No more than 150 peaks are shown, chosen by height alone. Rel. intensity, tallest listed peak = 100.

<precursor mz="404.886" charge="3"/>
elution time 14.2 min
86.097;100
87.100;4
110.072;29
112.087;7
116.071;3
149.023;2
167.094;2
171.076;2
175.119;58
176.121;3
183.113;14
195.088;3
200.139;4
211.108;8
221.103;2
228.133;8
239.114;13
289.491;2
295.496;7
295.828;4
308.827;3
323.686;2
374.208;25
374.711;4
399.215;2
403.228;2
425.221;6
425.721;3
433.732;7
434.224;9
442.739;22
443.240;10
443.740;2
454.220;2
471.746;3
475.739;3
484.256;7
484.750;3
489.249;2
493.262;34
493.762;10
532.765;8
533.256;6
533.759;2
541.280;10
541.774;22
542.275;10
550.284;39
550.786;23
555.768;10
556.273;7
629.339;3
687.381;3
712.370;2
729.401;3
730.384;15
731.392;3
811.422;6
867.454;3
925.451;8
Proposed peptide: LNTHTSRLDR
Estimated confidence: high
Calculated mass: 1211.6371 Da
Bonds covered: 7 of 9
Protein: MIB/HERC2 domain-containing protein (DPMN_077952, A0A9D3YQA5)
Species: Dreissena polymorpha
Residues the ladder does not order: S6-R7, L8-D9
What each peak is:
y1	175.12
y3	403.23
y5^2	323.69
y6^2	374.21
y7^2	442.74
y7^3	295.50
y8^2	493.26
y9^2	550.28
b2	228.13
y5-17	629.34
y6-18	729.40
y6-17	730.38
y7-17	867.45
y7-18^2	433.73
y7-17^2	434.22
y8-18^2	484.26
y8-17^2	484.75
y9-18^2	541.28
y9-17^2	541.77
b2-17	211.11
a2	200.14
p-17^3	399.22
internal TH-18	221.10
internal TH	239.11
imm. L/I	86.10
imm. H	110.07
imm. R-17	112.09
imm. L/I 13C	87.10
y1 13C	176.12
y7^3 13C	295.83
y6^2 13C	374.71
y7^2 13C	443.24
y7^2 13C2	443.74
y8^2 13C	493.76
y9-17^2 13C	542.28
y9^2 13C	550.79
y6-17 13C	731.39

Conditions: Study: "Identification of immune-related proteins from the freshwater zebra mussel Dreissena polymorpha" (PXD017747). Organism of origin: Dreissena polymorpha. The protease used was trypsin. Instrument for these spectra: Q Exactive HF.